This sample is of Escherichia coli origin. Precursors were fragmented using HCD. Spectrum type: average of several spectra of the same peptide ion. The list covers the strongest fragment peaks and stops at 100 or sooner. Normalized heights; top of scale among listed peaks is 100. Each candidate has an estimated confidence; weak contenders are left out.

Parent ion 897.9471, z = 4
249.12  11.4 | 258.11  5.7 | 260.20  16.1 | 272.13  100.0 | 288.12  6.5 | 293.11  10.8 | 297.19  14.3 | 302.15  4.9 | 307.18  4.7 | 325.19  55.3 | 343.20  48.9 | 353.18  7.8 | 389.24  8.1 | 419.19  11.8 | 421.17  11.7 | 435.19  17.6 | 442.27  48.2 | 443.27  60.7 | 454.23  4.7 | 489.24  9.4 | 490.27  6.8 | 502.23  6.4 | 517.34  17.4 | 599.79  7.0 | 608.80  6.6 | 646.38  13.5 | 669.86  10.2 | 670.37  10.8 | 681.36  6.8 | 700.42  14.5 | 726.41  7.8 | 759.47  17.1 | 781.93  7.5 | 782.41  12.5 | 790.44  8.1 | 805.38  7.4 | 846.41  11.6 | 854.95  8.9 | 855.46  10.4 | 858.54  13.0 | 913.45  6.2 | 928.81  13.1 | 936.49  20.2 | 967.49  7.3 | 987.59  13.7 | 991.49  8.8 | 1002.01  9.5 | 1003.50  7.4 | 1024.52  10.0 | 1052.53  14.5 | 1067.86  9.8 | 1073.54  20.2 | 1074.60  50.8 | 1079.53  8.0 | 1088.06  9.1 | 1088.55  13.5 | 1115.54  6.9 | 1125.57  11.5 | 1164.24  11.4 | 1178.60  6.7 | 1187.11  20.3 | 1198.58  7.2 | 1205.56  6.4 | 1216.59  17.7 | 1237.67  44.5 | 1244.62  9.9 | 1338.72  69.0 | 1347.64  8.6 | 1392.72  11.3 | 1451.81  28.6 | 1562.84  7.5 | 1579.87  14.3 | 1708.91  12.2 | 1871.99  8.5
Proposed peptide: VDGVFTADPAKDPTATMYEQLTYSEVLEKELK, secure, 99%
PTMs: none | Molecular formula: C160H250N36O55S | Theoretical neutral mass: 3587.7593 Da | Share of listed intensity explained: 75% | Cleavages seen: 23 of 31 | Order not fixed by the main ion series: V1-D2, T6-D8, P9-K11, P13-T14, Y23-S24, L31-K32
Assignments: y2 260.20, y3 389.24, y4 517.34, y5 646.38, y6 759.47, y7 858.54, y8 987.59, y10 1237.67, y11 1338.72, y11^2 669.86, y12 1451.81, y12^2 726.41, y13 1579.87, y13^2 790.44, y14 1708.91, y14^2 854.95, y15 1871.99, y15^2 936.49, y16^2 1002.01, y17^2 1052.53, y18^2 1088.06, y20^2 1187.11, y21^2 1244.62, y24^2 1392.72, y24^3 928.81, y27^3 1024.52, y28^3 1073.54, y30^3 1125.57, b3 272.13, b8 805.38, b12 1216.59, b12^2 608.80, y13-17 1562.84, y13-17^2 781.93, y18-17^2 1079.53, y20-17^2 1178.60, b4-18 353.18, b12-18 1198.58, b12-18^2 599.79, int FT 249.12, int EQ 258.11, int TAD 288.12, int YE 293.11, int PAK 297.19, int QLT-18 325.19, int QLT 343.20, int DGVF 419.19, int YEQ 421.17, int FTAD 435.19, int PTATM 502.23, y11^2 13C 670.37, y13-17^2 13C 782.41, y14^2 13C 855.46, y18^2 13C 1088.55